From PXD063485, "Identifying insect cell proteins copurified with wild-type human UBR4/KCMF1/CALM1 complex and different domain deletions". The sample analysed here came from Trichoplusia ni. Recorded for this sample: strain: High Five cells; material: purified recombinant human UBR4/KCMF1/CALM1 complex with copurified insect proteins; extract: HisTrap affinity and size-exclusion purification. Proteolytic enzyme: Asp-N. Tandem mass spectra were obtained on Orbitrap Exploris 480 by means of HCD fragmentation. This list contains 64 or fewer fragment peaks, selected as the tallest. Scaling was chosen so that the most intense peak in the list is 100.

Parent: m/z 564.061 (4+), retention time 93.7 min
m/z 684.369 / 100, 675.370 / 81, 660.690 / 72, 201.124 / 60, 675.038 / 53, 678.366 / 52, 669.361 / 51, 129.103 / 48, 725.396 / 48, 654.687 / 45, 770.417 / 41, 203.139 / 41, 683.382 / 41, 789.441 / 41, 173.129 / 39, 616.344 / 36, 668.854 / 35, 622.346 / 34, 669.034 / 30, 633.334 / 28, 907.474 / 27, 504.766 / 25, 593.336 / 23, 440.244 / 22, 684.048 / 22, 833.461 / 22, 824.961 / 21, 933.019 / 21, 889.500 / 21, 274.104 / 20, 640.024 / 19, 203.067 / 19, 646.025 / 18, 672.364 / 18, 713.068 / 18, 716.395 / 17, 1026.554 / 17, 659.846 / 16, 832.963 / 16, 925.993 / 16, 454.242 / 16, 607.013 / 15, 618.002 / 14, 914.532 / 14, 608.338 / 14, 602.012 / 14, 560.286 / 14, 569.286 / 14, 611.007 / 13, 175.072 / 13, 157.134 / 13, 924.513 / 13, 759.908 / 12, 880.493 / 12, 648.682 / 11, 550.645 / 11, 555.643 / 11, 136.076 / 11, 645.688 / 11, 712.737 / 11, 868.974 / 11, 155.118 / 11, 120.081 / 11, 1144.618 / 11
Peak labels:
175.072,SD-CO internal
201.124,a2
203.067,SD internal
203.139,y2
274.104,SDA internal
454.242,b8^2+
504.766,b9^2+
555.643,b15^3+
560.286,b10-H2O^2+
569.286,b10^2+
593.336,b16^3+
622.346,b17^3+
633.334,b11^2+
659.846,b12-H2O^2+
660.690,b18^3+
668.854,b12^2+
669.361,b12^2+ M+1
683.382,b6
684.369,b19^3+
716.395,b13-H2O^2+
725.396,b13^2+
770.417,b7
789.441,b14^2+
832.963,b15^2+
833.461,b15^2+ M+1
880.493,b16-H2O^2+
889.500,b16^2+
907.474,b8
924.513,b17-NH3^2+
933.019,b17^2+
Candidate sequences: {"DIQRAVSHTEKALKSLSDALA": "99%"}
PTMs: none | Elemental formula: C96H165N29O33 | Monoisotopic mass: 2252.2125 Da | Matched intensity: 54% | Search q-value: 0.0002 | Protein match: Zinc finger RNA-binding protein isoform X1 (LOC113503285, A0A7E5WJM6) | Organism: Trichoplusia ni | Precursor neutral mass: 2252.215 Da | Residues the ladder does not order: D1-V6, L20-A21